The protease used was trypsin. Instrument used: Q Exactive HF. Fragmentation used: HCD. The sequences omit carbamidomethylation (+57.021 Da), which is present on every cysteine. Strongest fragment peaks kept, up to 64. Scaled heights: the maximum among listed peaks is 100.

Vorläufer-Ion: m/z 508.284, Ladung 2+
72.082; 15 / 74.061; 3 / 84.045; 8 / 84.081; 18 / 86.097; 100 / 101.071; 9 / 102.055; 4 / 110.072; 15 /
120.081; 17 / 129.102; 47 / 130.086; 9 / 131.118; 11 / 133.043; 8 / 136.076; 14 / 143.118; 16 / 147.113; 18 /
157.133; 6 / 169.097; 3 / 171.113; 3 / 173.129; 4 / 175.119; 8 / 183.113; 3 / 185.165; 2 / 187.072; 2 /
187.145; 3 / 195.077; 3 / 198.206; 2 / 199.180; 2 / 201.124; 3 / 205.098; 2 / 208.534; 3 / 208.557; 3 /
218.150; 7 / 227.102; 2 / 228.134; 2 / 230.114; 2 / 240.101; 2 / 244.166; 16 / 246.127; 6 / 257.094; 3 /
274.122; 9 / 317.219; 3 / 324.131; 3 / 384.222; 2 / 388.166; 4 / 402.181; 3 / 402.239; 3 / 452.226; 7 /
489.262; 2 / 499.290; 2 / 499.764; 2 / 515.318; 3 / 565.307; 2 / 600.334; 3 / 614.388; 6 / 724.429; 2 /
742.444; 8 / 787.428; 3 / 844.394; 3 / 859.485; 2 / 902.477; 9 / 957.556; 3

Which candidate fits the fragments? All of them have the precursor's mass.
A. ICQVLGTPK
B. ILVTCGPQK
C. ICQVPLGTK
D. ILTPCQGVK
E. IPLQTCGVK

A

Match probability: 99%
Fragment matches:
y1 +K: 147.113
y2 +P: 244.166
y4 +GT: 402.239
y5 +L: 515.318
y6 +V: 614.388
y7 +Q: 742.444
y8 +C: 902.477
b2 +IC: 274.122
b3 +Q: 402.181
y1-18: 129.102
y1-17: 130.086
y4-18: 384.222
y7-18: 724.429
a2: 246.127
int. LG-28: 143.118
int. LG: 171.113
int. QV: 228.134
int. CQV: 388.166
imm V: 72.082
imm T: 74.061
imm Q-17: 84.045
imm K-17: 84.081
imm L/I: 86.097
imm Q: 101.071
imm C(cam): 133.043